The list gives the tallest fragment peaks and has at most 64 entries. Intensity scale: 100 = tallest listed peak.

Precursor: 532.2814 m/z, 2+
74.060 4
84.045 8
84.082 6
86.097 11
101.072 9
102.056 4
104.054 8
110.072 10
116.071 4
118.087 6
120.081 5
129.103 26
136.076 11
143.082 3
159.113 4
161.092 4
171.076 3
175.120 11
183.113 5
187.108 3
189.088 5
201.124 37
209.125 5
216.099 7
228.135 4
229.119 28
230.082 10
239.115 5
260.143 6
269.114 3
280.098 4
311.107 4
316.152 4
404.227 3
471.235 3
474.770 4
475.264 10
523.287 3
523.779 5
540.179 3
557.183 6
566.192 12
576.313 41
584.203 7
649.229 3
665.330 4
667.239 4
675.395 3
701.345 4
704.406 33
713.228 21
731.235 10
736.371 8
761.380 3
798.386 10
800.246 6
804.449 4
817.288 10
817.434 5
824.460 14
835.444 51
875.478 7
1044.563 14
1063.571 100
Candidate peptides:
1. DIMKTATQR - 99%
Modified residues: none | Molecular formula: C43H78N14O15S | Monoisotopic mass: 1062.5492 Da | Explained intensity: 40% | Bonds covered: 8 of 8 | Source protein: Zinc finger protein 234 (ZNF234, Q14588) | Location: 66-74 | Observed mass: 1062.548 Da
Fragment ions: 74.060 T immonium, 84.045 Q-NH3 immonium, 84.082 K-NH3 immonium, 86.097 L/I immonium, 101.072 Q immonium, 104.054 M immonium, 175.120 y1, 201.124 a2, 229.119 b2, 404.227 y3, 474.770 y8^2, 475.264 y4, 576.313 y5, 704.406 y6, 761.380 b7, 817.434 y7-H2O, 835.444 y7

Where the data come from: Sampled organism(s): Homo sapiens. The sample: extract: MHC class I immunoprecipitated peptides. No protease was added before measurement. MS instrument: orbitrap.